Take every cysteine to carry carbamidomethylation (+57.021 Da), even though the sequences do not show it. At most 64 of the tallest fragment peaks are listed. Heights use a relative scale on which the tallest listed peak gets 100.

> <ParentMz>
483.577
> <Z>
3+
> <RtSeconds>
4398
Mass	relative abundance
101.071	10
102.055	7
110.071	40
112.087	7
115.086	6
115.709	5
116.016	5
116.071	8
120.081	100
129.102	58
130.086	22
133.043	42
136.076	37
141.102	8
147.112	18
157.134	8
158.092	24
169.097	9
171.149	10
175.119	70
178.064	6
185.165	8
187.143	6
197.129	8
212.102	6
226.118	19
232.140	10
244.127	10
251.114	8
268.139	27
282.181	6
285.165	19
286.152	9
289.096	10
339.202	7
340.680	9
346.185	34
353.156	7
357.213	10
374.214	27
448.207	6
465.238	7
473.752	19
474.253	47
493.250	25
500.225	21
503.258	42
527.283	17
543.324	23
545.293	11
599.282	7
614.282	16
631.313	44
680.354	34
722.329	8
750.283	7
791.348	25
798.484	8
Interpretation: DKLSTLCQEAQR - secure
Modified residues: only the fixed ones; Chemical formula: C58H101N19O22S; Theoretical neutral mass: 1447.7089 Da; Intensity explained: 38%; Cleavages seen: 8 of 11; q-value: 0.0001; Taxon: Caenorhabditis elegans
Identified fragments: 175.119 -> y1; 374.214 -> y3; 503.258 -> y4; 631.313 -> y5; 791.348 -> y6; 244.127 -> b2; 357.213 -> b3; 545.293 -> b5; 158.092 -> y1-NH3; 285.165 -> y2-H2O; 286.152 -> y2-NH3; 614.282 -> y5-NH3; 226.118 -> b2-H2O; 339.202 -> b3-H2O; 527.283 -> b5-H2O; 101.071 -> Q immonium; 102.055 -> E immonium; 112.087 -> R-NH3 immonium; 133.043 -> C(cam) immonium

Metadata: Source organism: Caenorhabditis elegans. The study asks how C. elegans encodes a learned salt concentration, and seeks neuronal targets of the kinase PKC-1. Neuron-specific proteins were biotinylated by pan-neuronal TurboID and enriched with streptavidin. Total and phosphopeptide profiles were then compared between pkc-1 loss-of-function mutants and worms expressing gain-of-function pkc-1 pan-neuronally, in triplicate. Recorded for this sample: material: whole animals, neuronal proteins labelled by TurboID; genotype: pkc-1(nj3) loss of function; pan-neuronal TurboID; time: young adult; extract: streptavidin-enriched proteins, total peptides. The digesting enzyme was trypsin. Spectra were acquired by HCD fragmentation; the instrument was Q Exactive HF.